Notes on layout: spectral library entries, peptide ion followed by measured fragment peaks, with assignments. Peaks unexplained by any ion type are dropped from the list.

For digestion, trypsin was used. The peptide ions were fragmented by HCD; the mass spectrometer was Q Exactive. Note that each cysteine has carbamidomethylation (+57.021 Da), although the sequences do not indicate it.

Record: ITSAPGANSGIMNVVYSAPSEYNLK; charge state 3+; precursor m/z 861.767
185.092 <68> "PS internal", 186.124 <80> "NV-CO internal", 187.144 <220> "a2+", 197.128 <123> "b2-H2O+",
200.139 <70> "NL-CO internal", 214.119 <60> "NV internal", 215.139 <250> "b2+", 217.137 <240> "IM-CO internal",
223.107 <59> "YS-CO internal", 226.118 <107> "APG internal", 228.134 <91> "NL internal", 233.092 <137> "YS-H2O internal",
235.144 <95> "VY-CO internal", 245.132 <40> "IM internal", 246.090 <192> "MN internal", 251.103 <49> "YS internal",
260.196 <81> "y2+", 263.139 <61> "VY internal", 278.113 <101> "YN internal", 284.160 <305> "b3-H2O+",
296.124 <95> "PSE-H2O internal", 302.171 <58> "b3+", 313.188 <39> "NVV internal", 314.134 <99> "PSE internal",
340.161 <122> "PGAN internal", 345.160 <50> "MNV internal", 345.214 <49> "a4+", 355.197 <345> "b4-H2O+",
357.214 <54> "y3-NH3+", 373.208 <142> "b4+", 374.240 <156> "y3+", 425.718 <117> "y7++",
427.193 <48> "PGANS internal", 477.198 <120> "PSEY internal", 537.303 <171> "y4+", 591.241 <126> "PSEYN internal",
598.314 <54> "b7+", 666.346 <55> "y5+", 704.325 <124> "PSEYNL internal", 753.378 <72> "y6+",
833.404 <75> "y7-NH3+", 838.413 <47> "b10-H2O+", 850.430 <1000> "y7+", 856.418 <83> "b10+",
921.467 <252> "y8+", 951.490 <65> "b11-H2O+", 969.504 <100> "b11+", 1008.500 <291> "y9+",
1100.539 <75> "b12+", 1171.560 <358> "y10+", 1214.590 <153> "b13+", 1270.631 <160> "y11+"
Estimated confidence: confident

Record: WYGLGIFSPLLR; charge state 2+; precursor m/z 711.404
120.081 <639> "imm F", 136.076 <654> "imm Y", 143.118 <198> "GL-CO internal", 158.092 <93> "y1-NH3+",
159.092 <1000> "imm W", 171.113 <120> "GL internal", 175.119 <442> "y1+", 183.149 <95> "PL-CO internal",
185.092 <60> "SP internal", 193.097 <26> "YG-CO internal", 199.180 <24> "LL-CO internal", 207.113 <25> "FS-CO internal",
211.144 <99> "PL internal", 221.092 <67> "YG internal", 227.175 <25> "LL internal", 228.134 <92> "GLG internal",
233.165 <52> "IF-CO internal", 235.107 <61> "FS internal", 261.159 <28> "IF internal", 271.176 <72> "y2-NH3+",
288.202 <70> "y2+", 298.176 <49> "SPL internal", 322.155 <821> "a2+", 334.174 <27> "YGL internal",
350.150 <285> "b2+", 407.171 <470> "b3+", 481.313 <129> "y4-NH3+", 498.340 <182> "y4+",
549.280 <52> "a5+", 577.270 <40> "b5+", 585.372 <214> "y5+", 732.440 <605> "y6+",
845.522 <168> "y7+", 902.545 <809> "y8+", 1015.630 <202> "y9+", 1055.625 <29> "y10-NH3+",
1072.651 <849> "y10+", 1235.713 <197> "y11+"
Estimated confidence: confident

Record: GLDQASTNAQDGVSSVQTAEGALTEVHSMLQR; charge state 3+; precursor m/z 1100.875
228.134 <176> "VQ internal", 242.149 <110> "LQ internal", 244.092 <933> "DQ internal", 258.108 <102> "AEG internal",
258.144 <160> "a3+", 286.139 <422> "b3+", 301.114 <102> "QDG internal", 303.178 <153> "y2+",
311.171 <197> "VQT-H2O internal", 315.129 <277> "DQA internal", 329.181 <197> "VQT internal", 357.177 <151> "LDQ internal",
372.151 <122> "AQDG internal", 374.166 <112> "ASTN internal", 386.202 <159> "y6++", 397.171 <112> "b4-NH3+",
414.197 <190> "b4+", 416.261 <270> "y3+", 457.240 <115> "a5+", 467.225 <190> "b5-H2O+",
468.209 <166> "b5-NH3+", 485.235 <366> "b5+", 547.302 <242> "y4+", 554.257 <150> "b6-H2O+",
572.266 <173> "b6+", 634.333 <726> "y5+", 655.304 <130> "b7-H2O+", 671.352 <131> "y12++",
671.851 <144> "y12++ isotope", 771.392 <1000> "y6+", 787.350 <95> "b8+", 840.383 <99> "b9-H2O+",
841.369 <113> "b9-NH3+", 858.392 <126> "b9+", 870.462 <449> "y7+", 877.438 <174> "y16-NH3++",
999.502 <314> "y8+", 1000.506 <320> "y8+ isotope", 1213.630 <520> "y10+", 1284.675 <176> "y11+",
1285.678 <186> "y11+ isotope", 1341.696 <687> "y12+", 1342.696 <713> "y12+ isotope", 1470.734 <374> "y13+",
1471.739 <549> "y13+ isotope", 1541.772 <403> "y14+", 1542.777 <481> "y14+ isotope", 1642.822 <342> "y15+",
1643.822 <437> "y15+ isotope", 1770.878 <338> "y16+", 1771.880 <419> "y16+ isotope", 1869.945 <139> "y17+",
1870.957 <239> "y17+ isotope"
Estimated confidence: fairly confident

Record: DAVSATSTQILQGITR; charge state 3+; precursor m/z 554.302
143.118 <127> "AV-CO internal", 158.092 <76> "y1-NH3+", 159.076 <739> "a2+", 169.097 <74> "VS-H2O internal",
171.113 <199> "AV internal", 173.092 <130> "AT internal", 175.119 <557> "y1+", 186.124 <169> "y3-H2O++",
187.071 <865> "b2+", 187.108 <134> "VS internal", 187.144 <157> "IT-CO internal", 197.128 <219> "IT-H2O internal",
199.180 <288> "IL-CO internal", 215.139 <131> "IT internal", 227.175 <73> "IL internal", 230.113 <220> "TQ internal",
242.113 <143> "SAT-H2O internal", 242.150 <152> "QI internal", 258.145 <80> "a3+", 259.140 <146> "y2-NH3+",
260.124 <74> "SAT internal", 276.167 <248> "y2+", 278.664 <166> "y5-H2O++", 286.139 <311> "b3+",
355.161 <128> "b4-H2O+", 373.171 <53> "b4+", 389.252 <135> "y3+", 446.272 <1000> "y4+",
557.304 <148> "y5-NH3+", 574.331 <801> "y5+", 670.387 <52> "y6-NH3+", 687.414 <884> "y6+",
800.497 <553> "y7+", 928.558 <210> "y8+", 1029.605 <150> "y9+", 1116.641 <57> "y10+",
1217.695 <56> "y11+"
Estimated confidence: confident

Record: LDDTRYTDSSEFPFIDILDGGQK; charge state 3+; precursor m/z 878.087
201.123 <497> "a2+", 229.118 <358> "b2+", 258.145 <113> "y2-NH3+", 332.193 <110> "y3+",
342.202 <118> "IDI internal", 343.161 <120> "LDGG internal", 358.135 <281> "DGGQ internal", 358.212 <122> "PFI internal",
372.187 <120> "y4-NH3+", 389.215 <704> "y4+", 473.241 <692> "PFID internal", 504.242 <589> "y5+",
601.824 <409> "y11++", 617.326 <527> "y6+", 675.360 <395> "y12++", 730.410 <373> "y7+",
845.436 <943> "y8+", 958.521 <664> "y9+", 980.432 <323> "b8+", 1105.597 <397> "y10+",
1202.641 <885> "y11+", 1255.551 <289> "a11+", 1283.542 <1000> "b11+", 1402.609 <262> "a12+",
1430.606 <640> "b12+"
Estimated confidence: confident